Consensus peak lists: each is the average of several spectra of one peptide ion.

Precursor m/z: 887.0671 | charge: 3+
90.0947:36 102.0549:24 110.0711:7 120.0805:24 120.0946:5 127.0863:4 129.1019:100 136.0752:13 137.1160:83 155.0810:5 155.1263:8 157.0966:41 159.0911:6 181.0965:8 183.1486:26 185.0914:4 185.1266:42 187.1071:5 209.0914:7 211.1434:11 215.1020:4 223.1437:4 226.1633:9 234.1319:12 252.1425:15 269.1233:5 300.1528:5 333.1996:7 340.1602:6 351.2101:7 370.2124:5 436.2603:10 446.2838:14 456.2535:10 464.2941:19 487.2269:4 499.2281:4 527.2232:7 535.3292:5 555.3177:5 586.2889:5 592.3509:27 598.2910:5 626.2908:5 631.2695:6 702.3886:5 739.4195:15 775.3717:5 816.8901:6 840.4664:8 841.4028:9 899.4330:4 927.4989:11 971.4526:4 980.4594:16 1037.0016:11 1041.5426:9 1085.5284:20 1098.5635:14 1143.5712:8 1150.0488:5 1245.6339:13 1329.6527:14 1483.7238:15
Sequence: [Carboxymethyl]-GVEPIYETMPGWSESTFGVK[Carboxymethyl]DR[Carboxymethyl] (0.60)
Marked peaks:
- b2, 215.1020
- y19-NH3^2+, 1150.0488
- a2, 187.1071
- Imm-E, 102.0549
- Imm-F, 120.0805
- Imm-Y, 136.0752
- Imm-W, 159.0911

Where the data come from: Material from Escherichia coli was analysed. Ion dissociation was performed by HCD.